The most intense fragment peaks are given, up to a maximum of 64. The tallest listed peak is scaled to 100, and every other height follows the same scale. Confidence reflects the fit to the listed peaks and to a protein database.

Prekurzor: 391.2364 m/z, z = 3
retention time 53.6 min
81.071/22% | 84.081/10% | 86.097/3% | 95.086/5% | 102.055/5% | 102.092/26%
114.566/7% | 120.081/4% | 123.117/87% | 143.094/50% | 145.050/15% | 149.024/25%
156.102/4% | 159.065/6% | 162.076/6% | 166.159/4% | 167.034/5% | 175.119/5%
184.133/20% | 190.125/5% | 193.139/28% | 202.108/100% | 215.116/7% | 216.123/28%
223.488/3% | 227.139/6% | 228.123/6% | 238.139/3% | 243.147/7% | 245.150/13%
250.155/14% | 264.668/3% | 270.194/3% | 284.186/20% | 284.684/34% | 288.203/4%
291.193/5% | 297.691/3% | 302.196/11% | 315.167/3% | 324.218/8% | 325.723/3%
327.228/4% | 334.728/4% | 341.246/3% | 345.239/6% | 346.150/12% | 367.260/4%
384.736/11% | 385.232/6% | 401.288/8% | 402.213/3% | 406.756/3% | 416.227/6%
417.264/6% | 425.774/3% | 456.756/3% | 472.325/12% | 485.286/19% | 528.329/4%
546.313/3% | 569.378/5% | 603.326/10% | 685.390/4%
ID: RLFEGPALLR (0.90)
Chemical formula: C54H90N16O13
Precursor mass error: +0.0 ppm
Matched intensity: 9%
Taxon: Ectocarpus siliculosus
Order not fixed by the main ion series: R1-L2, E4-G5
Marked peaks: 175.119 = y_1+, 288.203 = y_2+, 401.288 = y_3+, 472.325 = y_4+, 569.378 = y_5+, 270.194 = b_2+, 417.264 = b_3+, 603.326 = b_5+, 385.232 = precursor-H2O+++, 86.097 = immonium L/I, 102.055 = immonium E, 120.081 = immonium F

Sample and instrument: Sample species: Ectocarpus siliculosus. Experimental condition: strain: Ec32; material: histones from isolated nuclei; extract: acid-extracted histones, SDS-PAGE gel band, protease digest. Protein cleavage by trypsin. Mass spectrometer: Q Exactive HF-X. Fragmentation method: HCD.